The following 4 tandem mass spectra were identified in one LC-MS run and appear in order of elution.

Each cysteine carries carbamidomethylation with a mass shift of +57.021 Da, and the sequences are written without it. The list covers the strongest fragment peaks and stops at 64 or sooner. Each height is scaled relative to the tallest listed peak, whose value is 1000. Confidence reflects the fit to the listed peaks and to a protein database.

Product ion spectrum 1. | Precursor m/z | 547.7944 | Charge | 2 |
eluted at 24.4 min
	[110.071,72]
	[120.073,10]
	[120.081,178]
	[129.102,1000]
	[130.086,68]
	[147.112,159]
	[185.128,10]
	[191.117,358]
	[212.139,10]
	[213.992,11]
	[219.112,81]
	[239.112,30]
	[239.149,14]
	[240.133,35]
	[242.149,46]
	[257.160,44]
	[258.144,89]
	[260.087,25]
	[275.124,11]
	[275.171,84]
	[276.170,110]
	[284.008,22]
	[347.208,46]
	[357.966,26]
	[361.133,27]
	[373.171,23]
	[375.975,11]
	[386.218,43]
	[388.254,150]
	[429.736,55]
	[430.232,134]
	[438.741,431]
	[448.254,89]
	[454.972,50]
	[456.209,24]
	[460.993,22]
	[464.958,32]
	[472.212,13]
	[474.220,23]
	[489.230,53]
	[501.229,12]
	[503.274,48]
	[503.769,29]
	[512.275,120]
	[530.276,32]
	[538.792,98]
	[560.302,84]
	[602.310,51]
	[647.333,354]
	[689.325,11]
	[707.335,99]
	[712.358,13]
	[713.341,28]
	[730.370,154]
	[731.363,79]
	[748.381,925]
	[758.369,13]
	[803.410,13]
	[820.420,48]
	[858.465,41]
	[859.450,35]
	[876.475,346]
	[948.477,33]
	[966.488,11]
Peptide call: AFKTSGDLQK
How sure: very high, 99%
Modified residues: none
Elemental formula: C48H79N13O16
Monoisotopic mass: 1093.5768 Da
Protein: Zinc finger protein 76 (ZNF76, P36508)
Protein positions: 235-244
What each peak is:
mz,ion
129.102,y1-H2O
748.381,y7
438.741,y8²⁺
191.117,a2
647.333,y6
876.475,y8
120.081,imm(F)
147.112,y1
730.370,y7-H2O
388.254,y3
430.232,y8-NH3²⁺
512.275,y9²⁺
276.170,FK internal
707.335,b7
538.792,p-H2O²⁺
258.144,y2-NH3
448.254,b4
275.171,y2
560.302,y5
219.112,b2
130.086,y1-NH3
429.736,y8-H2O²⁺
820.420,b8
347.208,b3
242.149,LQ internal
257.160,y2-H2O
858.465,y8-H2O
859.450,y8-NH3
948.477,b9
361.133,TSGD internal
260.087,SGD internal
373.171,SGDL internal
689.325,b7-H2O

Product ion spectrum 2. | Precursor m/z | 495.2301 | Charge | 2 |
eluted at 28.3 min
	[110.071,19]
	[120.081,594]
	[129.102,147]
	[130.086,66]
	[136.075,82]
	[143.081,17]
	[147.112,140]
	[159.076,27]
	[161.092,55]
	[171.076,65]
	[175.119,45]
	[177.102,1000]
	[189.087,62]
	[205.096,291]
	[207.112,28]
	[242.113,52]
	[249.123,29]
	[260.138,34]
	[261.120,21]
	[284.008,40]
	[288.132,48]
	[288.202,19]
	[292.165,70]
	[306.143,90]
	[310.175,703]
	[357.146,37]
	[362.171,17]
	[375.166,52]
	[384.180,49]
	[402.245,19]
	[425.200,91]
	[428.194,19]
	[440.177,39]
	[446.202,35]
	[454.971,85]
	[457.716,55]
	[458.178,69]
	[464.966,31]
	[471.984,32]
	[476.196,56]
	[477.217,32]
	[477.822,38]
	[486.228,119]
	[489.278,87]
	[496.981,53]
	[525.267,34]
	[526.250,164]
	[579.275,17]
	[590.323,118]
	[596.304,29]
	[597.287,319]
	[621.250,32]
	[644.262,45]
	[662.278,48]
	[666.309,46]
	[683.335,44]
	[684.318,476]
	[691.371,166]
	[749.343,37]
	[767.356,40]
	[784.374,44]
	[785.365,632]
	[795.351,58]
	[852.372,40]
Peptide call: GFTSATN[Deamidated]YK
How sure: very high, 99%
Modified residues: deamidation on N7
Elemental formula: C44H64N10O16
Monoisotopic mass: 988.4502 Da
Protein: Zinc finger protein 76 (ZNF76, P36508)
Protein positions: 295-303
What each peak is:
mz,ion
177.102,a2
310.175,y2
785.365,y7
120.081,imm(F)
684.318,y6
597.287,y5
205.096,b2
526.250,y4
129.102,y1-H2O
147.112,y1
486.228,p-H2O²⁺
425.200,y3
306.143,b3
136.075,imm(Y)
292.165,y2-H2O
130.086,y1-NH3
171.076,TS-H2O internal
189.087,TS internal
161.092,TS-CO internal
457.716,y8-H2O²⁺
375.166,b4-H2O
384.180,y7-H2O²⁺
288.132,b3-H2O
662.278,b7-H2O
666.309,y6-H2O
767.356,y7-H2O
446.202,b5-H2O
249.123,FT internal
159.076,SA internal
579.275,y5-H2O

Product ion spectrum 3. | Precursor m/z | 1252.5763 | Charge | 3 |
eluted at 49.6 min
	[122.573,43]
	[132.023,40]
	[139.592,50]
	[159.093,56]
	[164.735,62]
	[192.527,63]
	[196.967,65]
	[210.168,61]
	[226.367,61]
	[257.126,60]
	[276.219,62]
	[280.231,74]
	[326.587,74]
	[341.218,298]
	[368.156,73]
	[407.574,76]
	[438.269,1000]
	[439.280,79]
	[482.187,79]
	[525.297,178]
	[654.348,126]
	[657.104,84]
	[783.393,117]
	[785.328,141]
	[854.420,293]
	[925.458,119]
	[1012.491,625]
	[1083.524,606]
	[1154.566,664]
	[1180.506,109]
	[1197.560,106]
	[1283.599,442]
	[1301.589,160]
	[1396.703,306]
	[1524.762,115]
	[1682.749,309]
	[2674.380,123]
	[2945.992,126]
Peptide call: SAHGELEATEESEQALYEQQQLEAASAAEESPPPK selected as M+1
How sure: high, 85%
Alternative assignments: anything else [very low, 15%]
Modified residues: none
Elemental formula: C158H244N42O64
Monoisotopic mass: 3753.7130 Da
Protein: Zinc finger protein 76 (ZNF76, P36508)
Protein positions: 366-400
What each peak is:
mz,ion
438.269,y4
1154.566,y12
1012.491,y10
1083.524,y11
1283.599,y13
1682.749,b16
1396.703,y14
341.218,y3
854.420,y8
525.297,y5
785.328,b15²⁺
654.348,y6
925.458,y9
783.393,y7
1524.762,y15
257.126,QQ internal

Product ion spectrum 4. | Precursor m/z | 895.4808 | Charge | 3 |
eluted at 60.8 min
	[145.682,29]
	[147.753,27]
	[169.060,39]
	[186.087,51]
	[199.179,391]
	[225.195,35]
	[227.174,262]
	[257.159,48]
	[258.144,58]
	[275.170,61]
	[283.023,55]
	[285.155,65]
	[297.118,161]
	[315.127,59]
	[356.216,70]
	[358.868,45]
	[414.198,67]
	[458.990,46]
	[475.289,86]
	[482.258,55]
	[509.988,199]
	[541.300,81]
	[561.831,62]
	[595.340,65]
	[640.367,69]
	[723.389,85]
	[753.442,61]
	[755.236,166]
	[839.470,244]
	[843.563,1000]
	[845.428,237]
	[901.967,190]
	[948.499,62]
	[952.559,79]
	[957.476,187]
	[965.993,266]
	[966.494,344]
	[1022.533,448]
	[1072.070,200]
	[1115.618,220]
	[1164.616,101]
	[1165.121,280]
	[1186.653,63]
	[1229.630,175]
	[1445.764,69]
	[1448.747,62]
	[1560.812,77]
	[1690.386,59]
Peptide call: LLEGQVIQLEDGTTAYIHQVTVQK selected as M+1
How sure: high, 90%
Modified residues: none
Elemental formula: C119H195N31O39
Monoisotopic mass: 2682.4228 Da
Protein: Zinc finger protein 76 (ZNF76, P36508)
Protein positions: 28-51
What each peak is:
mz,ion
1022.533,y18²⁺
199.179,a2
966.494,y17²⁺ M+1
1165.121,y21²⁺ M+1
965.993,y17²⁺
227.174,b2
839.470,y7
845.428,y15²⁺
1115.618,y9
1072.070,y19²⁺
901.967,y16²⁺
957.476,y17-NH3²⁺
297.118,EGQ-H2O internal
1164.616,y21²⁺
475.289,y4
723.389,y13²⁺
541.300,b5
952.559,y8
1560.812,y14
356.216,b3
640.367,b6
1445.764,y13
414.198,EGQV internal
285.155,GQV internal
1186.653,y10
275.170,y2
753.442,b7
315.127,EGQ internal
258.144,y2-NH3
186.087,GQ internal
257.159,y2-H2O

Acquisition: The biological source of the sample is Homo sapiens. Enzyme used for proteolysis: trypsin. Tandem mass spectra were obtained by HCD.